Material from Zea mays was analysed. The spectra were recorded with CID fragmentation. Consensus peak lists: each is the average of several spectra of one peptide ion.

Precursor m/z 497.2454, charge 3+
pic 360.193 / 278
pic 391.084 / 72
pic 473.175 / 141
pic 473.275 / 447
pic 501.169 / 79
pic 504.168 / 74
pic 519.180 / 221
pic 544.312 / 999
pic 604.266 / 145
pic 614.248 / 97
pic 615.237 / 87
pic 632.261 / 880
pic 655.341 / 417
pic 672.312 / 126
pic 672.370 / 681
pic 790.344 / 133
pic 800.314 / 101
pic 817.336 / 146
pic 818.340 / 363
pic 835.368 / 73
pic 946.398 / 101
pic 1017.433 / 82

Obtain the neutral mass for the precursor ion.
1488.714 Da, which is the difference m/z − 1.00728 multiplied by 3.

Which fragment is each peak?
[(360.19, "y3"), (473.28, "y4"), (544.31, "y5"), (672.37, "y6"), (519.18, "b4"), (632.26, "b5"), (818.34, "b6"), (946.40, "b7"), (1017.43, "b8"), (655.34, "y6-NH3"), (501.17, "b4-H2O"), (614.25, "b5-H2O"), (615.24, "b5-NH3"), (604.27, "a5"), (790.34, "a6"), (391.08, "internal DC(cam)D"), (504.17, "internal DC(cam)DL")]

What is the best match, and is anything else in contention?
KDC(cam)DLWQALQGR
Confidence: 99%

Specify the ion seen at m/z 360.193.
The peak at m/z 360.193 comes from y3, that is, the last 3 residues (QGR), charge 1+.